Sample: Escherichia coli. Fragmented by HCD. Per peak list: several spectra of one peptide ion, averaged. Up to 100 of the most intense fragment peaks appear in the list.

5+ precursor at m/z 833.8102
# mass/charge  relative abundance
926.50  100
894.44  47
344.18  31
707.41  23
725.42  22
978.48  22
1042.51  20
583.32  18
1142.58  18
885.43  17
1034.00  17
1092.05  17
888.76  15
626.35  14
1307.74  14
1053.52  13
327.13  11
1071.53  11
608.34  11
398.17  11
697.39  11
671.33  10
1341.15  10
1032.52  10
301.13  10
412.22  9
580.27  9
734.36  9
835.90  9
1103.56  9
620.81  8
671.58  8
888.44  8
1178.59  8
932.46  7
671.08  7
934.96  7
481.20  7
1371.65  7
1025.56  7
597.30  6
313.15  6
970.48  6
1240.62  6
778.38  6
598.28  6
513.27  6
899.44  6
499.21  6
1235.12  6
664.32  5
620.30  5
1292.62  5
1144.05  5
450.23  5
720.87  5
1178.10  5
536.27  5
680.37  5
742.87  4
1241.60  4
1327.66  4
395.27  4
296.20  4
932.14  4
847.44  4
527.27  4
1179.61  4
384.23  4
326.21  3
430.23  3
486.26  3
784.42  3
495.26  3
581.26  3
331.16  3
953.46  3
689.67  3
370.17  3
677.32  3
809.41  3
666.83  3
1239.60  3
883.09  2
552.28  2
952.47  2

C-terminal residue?
Arginine, symbol R.

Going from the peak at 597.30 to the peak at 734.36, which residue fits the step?
Gap 137.06: histidine (H), residue mass 137.06.

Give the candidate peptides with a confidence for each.
PTNVTLASDATWNIPDNATVQSVVDDLSHAGQIHFTSSR
Match probability: 0.99
Alternative assignments: -

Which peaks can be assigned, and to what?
[(301.13, "internal WN"), (313.15, "b_3+"), (327.13, "internal PDN"), (384.23, "a_4+"), (398.17, "internal PDNA"), (412.22, "b_4+"), (450.23, "y_4+"), (495.26, "b_5-H2O+"), (499.21, "internal PDNAT"), (513.27, "b_5+"), (552.28, "y_10++"), (580.27, "y_5-NH3+"), (597.30, "y_5+"), (598.28, "internal PDNATV"), (608.34, "b_6-H2O+"), (620.81, "y_11++"), (626.35, "b_6+"), (664.32, "y_12++"), (680.37, "b_7-NH3+"), (697.39, "b_7+"), (720.87, "y_13++"), (734.36, "y_6+"), (778.38, "y_14++"), (784.42, "b_8+"), (835.90, "y_15++"), (847.44, "y_7+"), (885.43, "y_16++"), (894.44, "y_25+++"), (899.44, "b_9+"), (932.14, "y_26+++"), (932.46, "y_26+++ isotope"), (934.96, "y_17++"), (952.47, "b_10-H2O+"), (953.46, "b_10-NH3+"), (970.48, "b_10+"), (978.48, "y_18++"), (1032.52, "y_9+"), (1034.00, "y_19-NH3++"), (1042.51, "y_19++"), (1053.52, "b_11-H2O+"), (1071.53, "b_11+"), (1092.05, "y_20++"), (1103.56, "y_10+"), (1142.58, "y_21++"), (1178.10, "y_22++"), (1178.59, "y_22++ isotope"), (1235.12, "y_23++"), (1239.60, "b_12-H2O+"), (1240.62, "y_11+"), (1241.60, "y_11+ isotope"), (1292.62, "y_24++"), (1327.66, "y_12+"), (1341.15, "y_25++"), (1371.65, "b_13+")]

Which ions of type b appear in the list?
b3, b4, b5, b6, b7, b8, b9, b10, b11 and b13.

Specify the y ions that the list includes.
y4, y5, y6, y7, y9, y10, y11, y12, y13, y14, y15, y16, y17, y18, y19, y20, y21, y22, y23, y24, y25 and y26.

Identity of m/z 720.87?
m/z 720.87 corresponds to y_13++, i.e. the last 13 residues (LSHAGQIHFTSSR), charge 2+.